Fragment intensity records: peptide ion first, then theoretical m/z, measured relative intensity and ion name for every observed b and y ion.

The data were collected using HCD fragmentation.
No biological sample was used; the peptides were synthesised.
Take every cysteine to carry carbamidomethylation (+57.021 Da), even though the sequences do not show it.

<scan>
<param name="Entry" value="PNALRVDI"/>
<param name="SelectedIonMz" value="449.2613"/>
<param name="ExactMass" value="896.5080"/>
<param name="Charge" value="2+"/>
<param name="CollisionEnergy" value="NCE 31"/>
<MZ>132.102 212.103 247.129 276.666 283.140 383.714 502.298 552.325 615.382 686.420 766.421 800.462</MZ>
<y>70 210 30 30 60 70 120 10 160 480 80 1000</y>
<annotation>"y1" "b2" "y2" "b5^2+" "b3" "b7^2+" "y4" "b5" "y5" "y6" "b7" "y7"</annotation>
</scan>

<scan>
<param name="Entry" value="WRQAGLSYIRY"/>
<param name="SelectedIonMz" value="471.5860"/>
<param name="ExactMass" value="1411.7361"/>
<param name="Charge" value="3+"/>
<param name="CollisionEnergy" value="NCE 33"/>
<MZ>182.081 236.127 300.156 307.668 338.182 343.188 351.184 400.214 451.266 471.246 471.756 542.283 599.305 613.836 614.330 616.338 701.362 712.389 799.421 814.446 871.467</MZ>
<y>30 20 50 40 120 80 10 20 700 130 10 60 840 100 580 30 1000 240 60 70 50</y>
<annotation>"y1" "b3^2+" "b5^2+" "y4^2+" "y2" "b2" "y5^2+" "b7^2+" "y3" "b3" "y8^2+" "b4" "b5" "y10^2+" "y4" "b10^2+" "y5" "b6" "b7" "y6" "y7"</annotation>
</scan>

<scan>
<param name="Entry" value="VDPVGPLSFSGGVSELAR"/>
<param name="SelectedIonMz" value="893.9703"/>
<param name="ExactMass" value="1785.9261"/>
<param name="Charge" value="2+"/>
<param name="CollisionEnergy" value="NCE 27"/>
<MZ>175.119 215.103 246.156 312.155 359.240 411.224 468.245 575.315 660.351 678.382 688.862 731.405 738.396 765.414 786.923 788.426 844.436 875.458 912.483 1022.527 1109.559 1222.643 1319.695 1376.717 1475.785</MZ>
<y>20 10 10 100 20 40 90 30 110 30 180 20 20 30 1000 70 60 130 20 120 140 20 190 290 20</y>
<annotation>"y1" "b2" "y2" "b3" "y3" "b4" "b5" "y5" "y13^2+" "b7" "y14^2+" "y7" "y15^2+" "b8" "y16^2+" "y8" "y17^2+" "y9" "b9" "y10" "y11" "y12" "y13" "y14" "y15"</annotation>
</scan>

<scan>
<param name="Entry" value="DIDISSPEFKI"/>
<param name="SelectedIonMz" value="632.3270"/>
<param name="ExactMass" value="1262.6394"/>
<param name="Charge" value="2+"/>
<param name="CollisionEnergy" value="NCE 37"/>
<MZ>229.118 260.197 344.145 407.265 633.361 720.393 807.425 920.509 1035.536</MZ>
<y>1000 458 917 333 542 208 292 125 292</y>
<annotation>"b2" "y2" "b3" "y3" "y5" "y6" "y7" "y8" "y9"</annotation>
</scan>

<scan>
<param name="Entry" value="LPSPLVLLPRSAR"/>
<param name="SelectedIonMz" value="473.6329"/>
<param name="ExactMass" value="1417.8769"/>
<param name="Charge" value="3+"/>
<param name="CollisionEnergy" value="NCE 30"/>
<MZ>175.119 211.144 298.176 350.217 406.759 456.293 512.835 561.361 586.342 604.877 653.404 812.510</MZ>
<y>40 100 40 20 60 180 140 1000 20 830 450 20</y>
<annotation>"y1" "b2" "b3" "y6^2+" "y7^2+" "y8^2+" "y9^2+" "y10^2+" "y5" "y11^2+" "y12^2+" "y7"</annotation>
</scan>

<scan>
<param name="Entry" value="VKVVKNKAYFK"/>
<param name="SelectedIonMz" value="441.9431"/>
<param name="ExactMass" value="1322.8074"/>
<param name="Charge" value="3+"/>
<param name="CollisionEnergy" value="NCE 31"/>
<MZ>147.113 228.171 294.181 327.239 328.692 385.713 398.774 426.307 434.292 449.761 457.245 499.295 515.824 528.282 548.829 589.358 612.877 656.377 770.420 898.515 997.583 1096.651</MZ>
<y>200 220 140 110 20 40 20 10 10 270 90 340 20 150 1000 20 530 70 160 180 50 20</y>
<annotation>"y1" "b2" "y2" "b3" "y5^2+" "y6^2+" "b7^2+" "b4" "b8^2+" "y7^2+" "y3" "y8^2+" "b9^2+" "y4" "y9^2+" "b10^2+" "y10^2+" "y5" "y6" "y7" "y8" "y9"</annotation>
</scan>

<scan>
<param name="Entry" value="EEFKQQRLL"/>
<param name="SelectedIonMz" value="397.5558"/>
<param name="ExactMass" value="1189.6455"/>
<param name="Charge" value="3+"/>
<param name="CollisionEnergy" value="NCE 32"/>
<MZ>132.102 245.186 393.253 401.287 466.787 529.346 657.404 785.499</MZ>
<y>120 50 390 280 120 530 1000 120</y>
<annotation>"y1" "y2" "y6^2+" "y3" "y7^2+" "y4" "y5" "y6"</annotation>
</scan>

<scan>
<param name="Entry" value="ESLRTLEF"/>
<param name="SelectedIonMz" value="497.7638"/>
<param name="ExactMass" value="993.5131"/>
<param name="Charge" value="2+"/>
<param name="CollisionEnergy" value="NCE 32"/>
<MZ>166.086 217.082 294.161 486.267 587.315 665.362 700.399 778.446 829.441</MZ>
<y>1000 230 30 130 190 100 420 490 760</y>
<annotation>"y1" "b2" "b5^2+" "b4" "b5" "y5" "b6" "y6" "b7"</annotation>
</scan>

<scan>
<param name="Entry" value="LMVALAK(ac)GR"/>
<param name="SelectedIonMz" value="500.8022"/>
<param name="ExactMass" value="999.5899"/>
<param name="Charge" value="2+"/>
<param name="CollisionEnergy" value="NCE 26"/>
<MZ>175.119 232.140 245.132 293.687 344.200 378.740 402.246 415.237 444.260 473.283 528.321 586.367 657.404 756.473 887.513</MZ>
<y>20 90 690 50 250 100 180 120 40 490 20 430 870 1000 120</y>
<annotation>"y1" "y2" "b2" "y5^2+" "b3" "y7^2+" "y3" "b4" "y8^2+" "y4" "b5" "y5" "y6" "y7" "y8"</annotation>
</scan>